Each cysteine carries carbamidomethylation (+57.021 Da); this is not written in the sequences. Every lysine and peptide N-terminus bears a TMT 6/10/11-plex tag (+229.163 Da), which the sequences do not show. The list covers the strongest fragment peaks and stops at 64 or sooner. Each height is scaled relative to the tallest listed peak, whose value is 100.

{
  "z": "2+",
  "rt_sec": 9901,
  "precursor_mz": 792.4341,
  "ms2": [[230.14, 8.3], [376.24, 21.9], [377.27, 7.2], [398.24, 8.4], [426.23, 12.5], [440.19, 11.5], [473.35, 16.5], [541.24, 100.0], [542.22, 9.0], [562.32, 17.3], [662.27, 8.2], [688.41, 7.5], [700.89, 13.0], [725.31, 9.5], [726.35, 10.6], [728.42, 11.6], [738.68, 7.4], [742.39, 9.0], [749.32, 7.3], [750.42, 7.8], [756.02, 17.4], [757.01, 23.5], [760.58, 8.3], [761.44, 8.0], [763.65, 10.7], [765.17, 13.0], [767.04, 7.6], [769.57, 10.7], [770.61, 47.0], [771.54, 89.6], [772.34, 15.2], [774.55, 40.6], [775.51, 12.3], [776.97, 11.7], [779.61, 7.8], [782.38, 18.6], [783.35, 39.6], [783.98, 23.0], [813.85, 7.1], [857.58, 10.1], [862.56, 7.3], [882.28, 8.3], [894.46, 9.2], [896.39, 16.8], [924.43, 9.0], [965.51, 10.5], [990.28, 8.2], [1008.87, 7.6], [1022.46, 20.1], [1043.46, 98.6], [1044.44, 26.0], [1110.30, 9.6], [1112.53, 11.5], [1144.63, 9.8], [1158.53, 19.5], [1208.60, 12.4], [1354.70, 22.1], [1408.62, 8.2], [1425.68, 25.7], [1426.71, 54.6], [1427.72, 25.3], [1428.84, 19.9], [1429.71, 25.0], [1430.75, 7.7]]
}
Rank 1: PVDFNGYWK
How sure: 99%
Intensity explained: 37%
Cleavages seen: 7 of 8
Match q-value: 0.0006
Species: Mus musculus
Neutral mass: 1582.854 Da
Peak assignments: y1 at 376.24, y2 at 562.32, y3 at 725.31, y4 at 782.38, y5 at 896.39, y6 at 1043.46, y7 at 1158.53, b2 at 426.23, b3 at 541.24, b4 at 688.41, b7 at 1022.46, b8 at 1208.60, a2 at 398.24, p-H2O++ at 783.35, y1 13C at 377.27, b3 13C at 542.22, y6 13C at 1044.44

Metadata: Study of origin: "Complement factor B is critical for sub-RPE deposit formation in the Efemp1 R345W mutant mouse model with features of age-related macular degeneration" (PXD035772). The specimen is from Mus musculus. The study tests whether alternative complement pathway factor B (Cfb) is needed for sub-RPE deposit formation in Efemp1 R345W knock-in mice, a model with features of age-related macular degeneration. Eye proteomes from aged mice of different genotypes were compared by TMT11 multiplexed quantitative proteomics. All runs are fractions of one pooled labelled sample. Enzyme: trypsin. Spectra were recorded on Orbitrap Fusion Lumos using CID fragmentation. Fragments were measured at unit resolution, so match them within 0.5 m/z.